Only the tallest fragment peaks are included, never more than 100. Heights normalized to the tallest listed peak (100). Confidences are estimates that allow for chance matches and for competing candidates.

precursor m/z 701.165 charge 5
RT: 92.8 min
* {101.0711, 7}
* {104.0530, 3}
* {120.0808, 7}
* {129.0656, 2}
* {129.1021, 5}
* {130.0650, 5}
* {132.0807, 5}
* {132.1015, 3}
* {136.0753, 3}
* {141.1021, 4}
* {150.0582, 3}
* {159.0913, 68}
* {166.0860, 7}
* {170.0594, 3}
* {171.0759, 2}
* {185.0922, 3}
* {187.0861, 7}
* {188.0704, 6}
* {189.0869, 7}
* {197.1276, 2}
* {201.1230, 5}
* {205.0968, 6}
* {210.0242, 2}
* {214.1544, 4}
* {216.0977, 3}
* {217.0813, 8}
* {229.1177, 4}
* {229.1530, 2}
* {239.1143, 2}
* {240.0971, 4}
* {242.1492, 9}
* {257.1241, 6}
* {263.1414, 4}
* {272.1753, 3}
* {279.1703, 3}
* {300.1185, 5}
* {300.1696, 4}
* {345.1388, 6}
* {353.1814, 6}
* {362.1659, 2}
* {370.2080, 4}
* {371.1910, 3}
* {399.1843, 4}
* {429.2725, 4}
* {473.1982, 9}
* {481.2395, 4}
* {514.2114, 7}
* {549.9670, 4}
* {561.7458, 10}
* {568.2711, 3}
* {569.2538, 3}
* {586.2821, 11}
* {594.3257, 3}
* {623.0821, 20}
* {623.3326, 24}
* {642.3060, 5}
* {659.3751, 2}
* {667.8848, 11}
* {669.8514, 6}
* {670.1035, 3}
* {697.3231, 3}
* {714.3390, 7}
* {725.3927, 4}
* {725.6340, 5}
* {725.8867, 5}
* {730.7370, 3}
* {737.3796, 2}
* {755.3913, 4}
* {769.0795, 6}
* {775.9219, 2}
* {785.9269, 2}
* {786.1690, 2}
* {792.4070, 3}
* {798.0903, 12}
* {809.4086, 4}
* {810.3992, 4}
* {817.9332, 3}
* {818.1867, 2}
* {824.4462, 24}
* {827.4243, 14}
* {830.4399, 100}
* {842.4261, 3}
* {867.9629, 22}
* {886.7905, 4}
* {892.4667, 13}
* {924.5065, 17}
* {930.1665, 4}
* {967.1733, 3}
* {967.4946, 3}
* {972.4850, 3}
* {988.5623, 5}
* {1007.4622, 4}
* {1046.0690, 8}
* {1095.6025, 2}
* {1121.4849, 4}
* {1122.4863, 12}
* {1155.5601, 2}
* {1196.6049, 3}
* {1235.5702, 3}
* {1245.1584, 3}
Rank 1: SEQQLQLWPSDVDKLSPTDNLPRGSRAHITL
Posterior probability: 99%
Alternatives: none
Mods: none; Elemental formula: C152H245N45O50; Calculated monoisotopic mass: 3500.8012 Da; Backbone bonds with an ion: 20 of 30; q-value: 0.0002; Protein match: 2',3'-cyclic-nucleotide 3'-phosphodiesterase (CNP, P09543); Residues: 303-333; Organism: Homo sapiens; Measured neutral mass: 3500.789 Da
Peak assignments: Imm-Q = 101.0711 | y1 = 132.1015 | Imm-W = 159.0913 | internal-PS = 185.0922 | a2 = 189.0869 | internal-LS = 201.1230 | b2 = 217.0813 | y4++ = 242.1492 | internal-QQ = 257.1241 | internal-LW-CO = 272.1753 | internal-PSD = 300.1185 | internal-LW = 300.1696 | b3 = 345.1388 | internal-QQL = 370.2080 | internal-PSDV = 399.1843 | b4 = 473.1982 | internal-PSDVD = 514.2114 | y15+++ = 549.9670 | b5-H2O = 568.2711 | b5-NH3 = 569.2538 | b5 = 586.2821 | internal-PSDVDK = 642.3060 | y18+++ = 659.3751 | y12++ = 667.8848 | b6 = 714.3390 | y13++ = 725.3927 | y20+++ = 730.7370 | y21+++ = 769.0795 | y14++ = 775.9219 | y22+++ = 798.0903 | b7-H2O = 809.4086 | b7-NH3 = 810.3992 | y15++ = 824.4462 | b7 = 827.4243 | y23+++ = 830.4399 | y16++ = 867.9629 | y24+++ = 892.4667 | y17++ = 924.5065 | y25+++ = 930.1665 | y18++ = 988.5623 | y19++ = 1046.0690 | y20++ = 1095.6025 | y23++ = 1245.1584

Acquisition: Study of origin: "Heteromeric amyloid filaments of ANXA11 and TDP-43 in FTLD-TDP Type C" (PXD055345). This one is from Homo sapiens. Cleaved with chymotrypsin. MS instrument: Q Exactive Plus | fragmentation: HCD.